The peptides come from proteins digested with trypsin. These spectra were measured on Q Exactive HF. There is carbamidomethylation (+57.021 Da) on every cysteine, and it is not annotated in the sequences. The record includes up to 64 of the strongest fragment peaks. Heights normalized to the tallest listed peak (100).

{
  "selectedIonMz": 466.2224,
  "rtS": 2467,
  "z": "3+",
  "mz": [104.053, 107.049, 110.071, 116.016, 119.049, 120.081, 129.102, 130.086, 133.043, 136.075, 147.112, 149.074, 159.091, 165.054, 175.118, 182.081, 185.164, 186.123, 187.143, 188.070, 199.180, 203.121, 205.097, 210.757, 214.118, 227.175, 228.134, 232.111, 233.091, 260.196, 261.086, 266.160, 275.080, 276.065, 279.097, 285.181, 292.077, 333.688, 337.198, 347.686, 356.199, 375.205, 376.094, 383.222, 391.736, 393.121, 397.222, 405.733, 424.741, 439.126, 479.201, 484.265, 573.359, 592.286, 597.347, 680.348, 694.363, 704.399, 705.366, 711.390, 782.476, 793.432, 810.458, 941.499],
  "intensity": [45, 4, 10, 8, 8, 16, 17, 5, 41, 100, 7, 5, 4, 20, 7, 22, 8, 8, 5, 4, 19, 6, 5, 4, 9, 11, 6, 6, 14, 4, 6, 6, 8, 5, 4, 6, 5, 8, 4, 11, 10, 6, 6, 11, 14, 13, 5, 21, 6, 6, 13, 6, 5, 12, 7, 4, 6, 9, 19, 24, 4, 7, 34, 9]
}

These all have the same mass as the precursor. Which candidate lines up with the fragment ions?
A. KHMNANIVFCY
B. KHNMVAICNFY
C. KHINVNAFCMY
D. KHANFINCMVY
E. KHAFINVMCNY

Choose E, KHAFINVMCNY. How many b and y ions does each candidate match? 2 for A, 2 for B, 2 for C, 5 for D and 10 for E.

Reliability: near certain
What each peak is: 182.081 is y1; 266.160 is b2; 337.198 is b3; 484.265 is b4; 597.347 is b5; 711.390 is b6; 356.199 is b6(2+); 810.458 is b7; 405.733 is b7(2+); 941.499 is b8; 279.097 is y2-NH3; 439.126 is y3-NH3; 694.363 is b6-NH3; 347.686 is b6-NH3(2+); 793.432 is b7-NH3; 397.222 is b7-NH3(2+); 186.123 is internal NV-CO; 214.118 is internal NV; 228.134 is internal IN; 275.080 is internal CN; 292.077 is internal MC; 104.053 is imm(M); 110.071 is imm(H); 120.081 is imm(F); 133.043 is imm(C(cam)); 136.075 is imm(Y)